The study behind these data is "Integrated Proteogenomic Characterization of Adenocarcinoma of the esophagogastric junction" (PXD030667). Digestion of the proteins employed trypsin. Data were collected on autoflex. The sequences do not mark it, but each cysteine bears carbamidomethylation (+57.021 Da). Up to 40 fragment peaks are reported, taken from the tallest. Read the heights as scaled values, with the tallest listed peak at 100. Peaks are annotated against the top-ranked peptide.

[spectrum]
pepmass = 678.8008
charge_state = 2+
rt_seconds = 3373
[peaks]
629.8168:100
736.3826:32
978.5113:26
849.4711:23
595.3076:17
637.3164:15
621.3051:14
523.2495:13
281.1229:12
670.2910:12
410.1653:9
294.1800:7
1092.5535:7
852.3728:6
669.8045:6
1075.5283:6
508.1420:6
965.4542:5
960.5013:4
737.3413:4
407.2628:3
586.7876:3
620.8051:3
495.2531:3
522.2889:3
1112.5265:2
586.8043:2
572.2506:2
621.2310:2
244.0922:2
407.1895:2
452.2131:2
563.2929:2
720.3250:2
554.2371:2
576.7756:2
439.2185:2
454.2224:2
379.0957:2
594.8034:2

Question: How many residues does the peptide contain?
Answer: It has 11 residues.

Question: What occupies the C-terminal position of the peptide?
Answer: Lysine (K).

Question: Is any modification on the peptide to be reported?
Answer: Yes. To report: phosphorylation on S1.

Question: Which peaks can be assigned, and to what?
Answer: 244.0922 internal NE, 281.1229 b3-H3PO4, 294.1800 y2, 379.0957 b3, 407.2628 y3, 410.1653 b4-H3PO4, 508.1420 b4, 522.2889 y4, 523.2495 b5-H3PO4, 586.7876 y10-NH3^2, 595.3076 y10^2, 621.2310 b5, 629.8168 parent-H3PO4^2, 637.3164 y5, 669.8045 parent-H2O^2, 670.2910 parent-NH3^2, 736.3826 y6, 737.3413 b7-H3PO4, 849.4711 y7, 852.3728 b8-H3PO4, 960.5013 y8-H2O, 965.4542 b9-H3PO4, 978.5113 y8, 1075.5283 y9-NH3, 1092.5535 y9, 1112.5265 b10-H3PO4

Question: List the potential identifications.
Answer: S(+79.97)PNELVDDLFK - very high, 99%

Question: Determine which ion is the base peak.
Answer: The peak at m/z 629.8168 belongs to parent-H3PO4^2, i.e. the whole peptide after loss of phosphoric acid.

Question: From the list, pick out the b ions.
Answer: b3, b4 and b5.